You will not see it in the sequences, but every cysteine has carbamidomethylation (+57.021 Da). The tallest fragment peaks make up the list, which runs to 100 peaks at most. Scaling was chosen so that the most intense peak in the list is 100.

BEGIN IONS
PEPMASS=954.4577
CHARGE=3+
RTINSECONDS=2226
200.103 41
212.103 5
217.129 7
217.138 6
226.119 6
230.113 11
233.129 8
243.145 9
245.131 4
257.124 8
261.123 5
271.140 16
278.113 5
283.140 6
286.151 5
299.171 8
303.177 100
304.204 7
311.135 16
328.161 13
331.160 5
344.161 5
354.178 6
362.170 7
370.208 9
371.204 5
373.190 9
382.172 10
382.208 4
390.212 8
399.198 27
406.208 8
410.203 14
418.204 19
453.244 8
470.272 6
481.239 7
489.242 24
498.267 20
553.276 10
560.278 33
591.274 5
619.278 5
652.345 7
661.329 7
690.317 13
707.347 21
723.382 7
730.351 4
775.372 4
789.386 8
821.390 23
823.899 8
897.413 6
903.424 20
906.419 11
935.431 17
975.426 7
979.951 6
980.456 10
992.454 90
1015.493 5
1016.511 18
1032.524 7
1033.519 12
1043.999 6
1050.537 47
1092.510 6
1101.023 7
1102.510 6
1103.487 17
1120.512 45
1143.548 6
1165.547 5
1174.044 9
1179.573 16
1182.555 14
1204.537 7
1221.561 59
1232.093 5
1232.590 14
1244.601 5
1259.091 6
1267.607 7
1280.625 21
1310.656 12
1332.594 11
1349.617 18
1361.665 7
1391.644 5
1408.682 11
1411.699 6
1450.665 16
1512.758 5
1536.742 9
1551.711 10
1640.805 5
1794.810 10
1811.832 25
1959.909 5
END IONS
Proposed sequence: GAAQAVYNKFPYTTQTQGNNFAADQR
Assignment confidence: firm, 99%
Alternative assignments: n/a
Molecular formula: C125H185N37O41
Calculated monoisotopic mass: 2860.3529 Da
Cleavages seen: 21 of 25
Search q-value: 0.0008
Protein match: C-phycocyanin alpha subunit (cpcA, Q54715)
Organism: Synechocystis sp.
Observed mass: 2860.351 Da
Termini: one end was not made by the enzyme
Interpreted peaks:
  200.103 b3
  212.103 int. TQ-H2O
  230.113 int. TQ
  233.129 int. PY-CO
  243.145 int. NK
  261.123 int. PY
  271.140 int. AAQ
  278.113 int. YN
  286.151 y2-NH3
  299.171 int. QAV
  303.177 y2
  311.135 b4-NH3
  328.161 b4
  331.160 int. TTQ
  344.161 int. PYT-H2O
  354.178 y6 2+
  362.170 int. PYT
  370.208 int. AQAV
  371.204 a5
  382.172 b5-NH3
  390.212 int. NKF
  399.198 b5
  406.208 int. YNK
  418.204 y3
  470.272 a6
  481.239 b6-NH3
  489.242 y4
  498.267 b6
  553.276 int. YNKF
  560.278 y5
  591.274 int. PYTTQ
  661.329 b7
  690.317 y6-NH3
  707.347 y6
  775.372 b8
  821.390 y7
  897.413 y16-H2O 2+
  906.419 y16 2+
  935.431 y8
  975.426 y9-NH3
  979.951 y17 2+
  980.456 y17 2+ iso1
  992.454 y9
  1032.524 b10-H2O
  1033.519 b10-NH3
  1043.999 y18 2+
  1050.537 b10
  1092.510 y19-NH3 2+
  1101.023 y19 2+
  1102.510 y10-H2O
  1103.487 y10-NH3
  1120.512 y10
  1174.044 y20-NH3 2+
  1182.555 y20 2+
  1204.537 y11-NH3
  1221.561 y11
  1232.093 y21 2+
  1232.590 y21 2+ iso1
  1259.091 y22-NH3 2+
  1267.607 y22 2+
  1310.656 b12
  1332.594 y12-NH3
  1349.617 y12
  1411.699 b13
  1450.665 y13
  1512.758 b14
  1551.711 y14
  1640.805 b15
  1794.810 y16-NH3
  1811.832 y16

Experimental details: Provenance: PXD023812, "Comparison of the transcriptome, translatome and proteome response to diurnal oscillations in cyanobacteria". Taxon: Synechocystis sp. PCC 6803 substr. GT-I. Conditions of this sample: strain: PCC 6803 substrain GT-I; material: cells; medium: BG-11; setting: turbidostat photobioreactor, artificial day-night light regime, 7% CO2. Digest: trypsin. The measurements used Q Exactive HF as the mass spectrometer and HCD for fragmentation.